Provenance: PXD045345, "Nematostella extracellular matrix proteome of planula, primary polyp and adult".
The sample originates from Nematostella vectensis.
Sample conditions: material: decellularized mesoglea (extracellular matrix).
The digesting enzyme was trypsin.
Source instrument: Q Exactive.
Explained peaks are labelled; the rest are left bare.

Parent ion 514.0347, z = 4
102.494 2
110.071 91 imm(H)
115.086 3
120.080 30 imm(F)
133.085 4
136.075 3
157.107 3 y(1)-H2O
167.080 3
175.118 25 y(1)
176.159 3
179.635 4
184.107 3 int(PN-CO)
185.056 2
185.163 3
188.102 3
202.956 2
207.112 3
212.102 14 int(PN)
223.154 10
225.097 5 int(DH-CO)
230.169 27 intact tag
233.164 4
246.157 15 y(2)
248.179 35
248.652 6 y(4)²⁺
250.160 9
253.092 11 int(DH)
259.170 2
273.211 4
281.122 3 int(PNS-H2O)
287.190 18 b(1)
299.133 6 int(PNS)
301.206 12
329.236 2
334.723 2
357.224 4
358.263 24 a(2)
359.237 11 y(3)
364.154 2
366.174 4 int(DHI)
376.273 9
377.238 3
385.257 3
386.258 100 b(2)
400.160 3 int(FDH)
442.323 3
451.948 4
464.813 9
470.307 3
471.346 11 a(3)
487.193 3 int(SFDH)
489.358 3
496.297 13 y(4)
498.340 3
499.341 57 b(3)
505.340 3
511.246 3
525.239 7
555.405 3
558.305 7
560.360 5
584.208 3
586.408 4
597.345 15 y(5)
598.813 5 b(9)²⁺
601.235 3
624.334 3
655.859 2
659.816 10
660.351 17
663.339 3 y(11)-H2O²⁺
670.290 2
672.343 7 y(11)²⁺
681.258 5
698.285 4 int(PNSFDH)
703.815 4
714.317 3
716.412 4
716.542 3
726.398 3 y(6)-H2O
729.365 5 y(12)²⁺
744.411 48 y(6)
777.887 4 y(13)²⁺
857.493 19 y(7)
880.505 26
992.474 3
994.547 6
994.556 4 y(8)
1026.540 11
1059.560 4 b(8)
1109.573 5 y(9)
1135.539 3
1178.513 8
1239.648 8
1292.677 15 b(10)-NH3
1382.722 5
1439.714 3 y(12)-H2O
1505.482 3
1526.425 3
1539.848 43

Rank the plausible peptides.
(+229.16)-GVIPNSFDHIFTHIAR - confident, 99%

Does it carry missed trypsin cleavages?
Zero missed sites.

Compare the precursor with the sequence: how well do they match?
m/z calculated: 514.0350. Resulting error: -0.5 ppm.

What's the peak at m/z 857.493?
At m/z 857.493: y(7), corresponding to the last 7 residues (IFTHIAR), charge 1+.

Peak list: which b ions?
b1, b2, b3, b8 and b9.